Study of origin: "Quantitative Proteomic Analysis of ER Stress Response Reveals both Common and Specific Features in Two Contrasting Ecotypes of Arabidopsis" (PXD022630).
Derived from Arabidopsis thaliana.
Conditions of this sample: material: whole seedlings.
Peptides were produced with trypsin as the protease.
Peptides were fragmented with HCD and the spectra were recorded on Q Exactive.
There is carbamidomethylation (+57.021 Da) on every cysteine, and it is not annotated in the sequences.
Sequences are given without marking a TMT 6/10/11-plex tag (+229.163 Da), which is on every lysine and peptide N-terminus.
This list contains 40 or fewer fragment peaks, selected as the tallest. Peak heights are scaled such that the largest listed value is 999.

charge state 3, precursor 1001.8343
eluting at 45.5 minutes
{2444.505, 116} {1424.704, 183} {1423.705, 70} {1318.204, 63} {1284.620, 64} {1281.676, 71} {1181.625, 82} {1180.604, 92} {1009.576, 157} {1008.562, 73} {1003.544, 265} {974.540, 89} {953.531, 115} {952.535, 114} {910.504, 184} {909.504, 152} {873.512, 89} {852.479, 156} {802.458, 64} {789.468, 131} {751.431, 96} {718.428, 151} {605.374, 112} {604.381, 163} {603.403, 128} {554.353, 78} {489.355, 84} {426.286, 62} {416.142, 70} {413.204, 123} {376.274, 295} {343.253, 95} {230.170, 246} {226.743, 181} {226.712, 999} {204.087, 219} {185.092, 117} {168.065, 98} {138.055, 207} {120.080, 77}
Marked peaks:
y1+ +K: 376.274
y2+ +L: 489.355
y3+ +N: 603.403
y4+ +D: 718.428
y5+ +A: 789.468
y6+ +Y: 952.535
b1+ +L: 343.253
b4+ +FNF: 751.431
b5+ +T: 852.479
b6+ +G: 909.504
b7+ +V: 1008.562
b9+ +GD: 1180.604
b11+ +QD: 1423.705
internal DPSL: 413.204
internal GDQD: 416.142
Imm-F: 120.080
cleaved tag: 230.170
y6+ isotope: 953.531
b9+ isotope: 1181.625
Peptide matches:
- LFNFTGVGDQDPSLDSEYADNLK (almost certain)
Modified residues: only the fixed ones; Theoretical neutral mass: 3002.4915 Da; Matched intensity: 40%; Cleavages seen: 13 of 22; Neutral mass: 3002.481 Da; Residues whose order the peaks leave open: F2-F4, G8-D9, Q10-D11, P12-E17